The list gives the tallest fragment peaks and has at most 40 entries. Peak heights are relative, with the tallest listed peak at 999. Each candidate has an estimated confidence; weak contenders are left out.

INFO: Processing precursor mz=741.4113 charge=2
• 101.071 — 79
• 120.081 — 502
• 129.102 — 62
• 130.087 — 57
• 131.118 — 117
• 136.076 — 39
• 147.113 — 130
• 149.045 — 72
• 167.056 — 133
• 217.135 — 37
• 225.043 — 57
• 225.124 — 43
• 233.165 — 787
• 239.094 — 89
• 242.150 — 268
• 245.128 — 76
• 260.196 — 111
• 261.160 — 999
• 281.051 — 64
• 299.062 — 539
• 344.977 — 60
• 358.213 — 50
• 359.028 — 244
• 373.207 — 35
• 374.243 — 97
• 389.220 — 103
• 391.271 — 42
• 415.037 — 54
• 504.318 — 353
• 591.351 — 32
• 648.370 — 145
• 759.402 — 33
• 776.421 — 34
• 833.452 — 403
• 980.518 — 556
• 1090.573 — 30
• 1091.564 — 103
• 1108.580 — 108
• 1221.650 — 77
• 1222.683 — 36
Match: GYWVFTILQLNK
Chance of being right: 45%
Alternative assignments: MISRASAVYDKLK (10%)
Precursor neutral mass: 1480.808 Da
Assigned peaks for the first candidate:
mz,ion
261.160,y2
980.518,b8
120.081,imm(F)
147.113,y1
1108.580,b9
1091.564,b9-NH3
374.243,y3
101.071,imm(Q)
1221.650,b10
129.102,y1-H2O
130.087,y1-NH3
136.076,imm(Y)
1090.573,b9-H2O

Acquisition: The sample was obtained from Bacillus subtilis subsp. subtilis str. 168. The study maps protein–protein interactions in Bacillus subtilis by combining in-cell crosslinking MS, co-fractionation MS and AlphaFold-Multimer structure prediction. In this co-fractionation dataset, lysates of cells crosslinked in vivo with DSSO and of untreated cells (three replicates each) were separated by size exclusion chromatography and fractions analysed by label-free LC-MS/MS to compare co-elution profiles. Sample conditions: strain: 168. Protease: trypsin. Mass spectrometer used: Q Exactive.